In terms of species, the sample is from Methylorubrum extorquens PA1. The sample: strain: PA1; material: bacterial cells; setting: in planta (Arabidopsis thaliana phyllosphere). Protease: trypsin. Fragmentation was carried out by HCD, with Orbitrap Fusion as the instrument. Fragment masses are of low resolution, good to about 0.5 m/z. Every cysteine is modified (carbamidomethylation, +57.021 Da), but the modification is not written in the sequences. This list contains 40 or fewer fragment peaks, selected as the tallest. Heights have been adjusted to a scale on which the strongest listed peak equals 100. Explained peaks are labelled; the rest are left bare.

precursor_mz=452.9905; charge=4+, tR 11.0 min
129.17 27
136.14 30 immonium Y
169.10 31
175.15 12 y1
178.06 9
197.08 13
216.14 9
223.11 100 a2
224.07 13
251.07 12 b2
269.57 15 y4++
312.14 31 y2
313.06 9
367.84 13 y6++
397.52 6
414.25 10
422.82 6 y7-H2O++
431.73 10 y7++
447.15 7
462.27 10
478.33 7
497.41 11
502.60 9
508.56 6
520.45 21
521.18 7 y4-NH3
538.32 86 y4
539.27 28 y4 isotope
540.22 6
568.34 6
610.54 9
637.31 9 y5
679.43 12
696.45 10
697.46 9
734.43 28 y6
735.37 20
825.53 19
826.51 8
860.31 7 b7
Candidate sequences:
1. SYEQRPVSKPVPEHR: high
PTMs: none
Elemental formula: C79H125N25O24
Theoretical neutral mass: 1807.9329 Da
Protein: Uncharacterized protein (TK0001_5205, A0A1P8QK16)
Species: Methylorubrum extorquens
Order not fixed by the main ion series: S1-Y2, E3-V7, P12-E13